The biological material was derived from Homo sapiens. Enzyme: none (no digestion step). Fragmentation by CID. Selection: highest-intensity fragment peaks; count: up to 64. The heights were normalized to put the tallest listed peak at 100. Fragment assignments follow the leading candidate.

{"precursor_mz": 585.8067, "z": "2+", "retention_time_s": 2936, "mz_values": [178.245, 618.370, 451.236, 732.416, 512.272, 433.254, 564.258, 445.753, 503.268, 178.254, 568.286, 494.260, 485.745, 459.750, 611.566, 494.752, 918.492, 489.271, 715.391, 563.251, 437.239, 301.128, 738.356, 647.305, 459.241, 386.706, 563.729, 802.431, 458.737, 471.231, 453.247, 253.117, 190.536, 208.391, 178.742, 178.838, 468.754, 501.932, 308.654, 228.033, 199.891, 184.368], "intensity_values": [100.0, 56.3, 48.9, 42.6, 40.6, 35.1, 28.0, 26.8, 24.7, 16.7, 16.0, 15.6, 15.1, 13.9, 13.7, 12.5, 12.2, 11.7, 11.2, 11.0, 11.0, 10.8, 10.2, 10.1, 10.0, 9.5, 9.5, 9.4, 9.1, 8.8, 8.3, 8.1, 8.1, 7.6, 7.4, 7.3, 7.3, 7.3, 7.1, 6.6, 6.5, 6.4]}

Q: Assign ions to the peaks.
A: [(253.117, "y2"), (433.254, "b3"), (451.236, "b7-NH3²⁺"), (459.750, "b7²⁺"), (494.260, "b8-H2O²⁺"), (494.752, "b8-NH3²⁺"), (503.268, "b8²⁺"), (618.370, "b5"), (715.391, "b6-NH3"), (732.416, "b6"), (738.356, "y6"), (918.492, "b7")]

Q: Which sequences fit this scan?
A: RYLGKNWSF
How sure: almost certain, 99%
Runners-up: none

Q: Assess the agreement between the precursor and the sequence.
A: The calculated m/z comes out at 585.8064, for an error of +0.6 ppm.

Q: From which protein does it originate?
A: Protein spinster homolog 3 (SPNS3, Q6ZMD2), residues 252 to 260.

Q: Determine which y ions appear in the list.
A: y2 and y6.